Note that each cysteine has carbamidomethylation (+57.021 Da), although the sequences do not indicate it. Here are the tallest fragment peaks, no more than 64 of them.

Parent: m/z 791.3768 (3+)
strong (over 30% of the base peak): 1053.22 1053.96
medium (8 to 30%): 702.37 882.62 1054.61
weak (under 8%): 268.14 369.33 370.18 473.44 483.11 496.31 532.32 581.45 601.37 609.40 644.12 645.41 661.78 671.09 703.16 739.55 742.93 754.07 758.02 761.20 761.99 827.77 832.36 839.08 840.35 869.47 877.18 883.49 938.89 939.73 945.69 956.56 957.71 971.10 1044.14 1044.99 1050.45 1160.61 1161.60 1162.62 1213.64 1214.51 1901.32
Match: [+26.0157]-LQPMISGDGQGTTDGEVDKNQR, probability 0.35
Precursor neutral mass: 2371.109 Da
Ion assignments: {"268.14": "b2", "496.31": "b4", "609.40": "b5", "702.37": "y20+++", "742.93": "b15++", "839.08": "y16++", "840.35": "a8", "882.62": "y17++", "938.89": "y18++", "1044.14": "y20-H2O++", "1053.22": "y20++"}

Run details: In terms of species, the sample is from Arabidopsis thaliana. The peptides come from proteins digested with trypsin. The mass spectrometer was LTQ Orbitrap Velos. Fragment masses are of low resolution, good to about 0.5 m/z.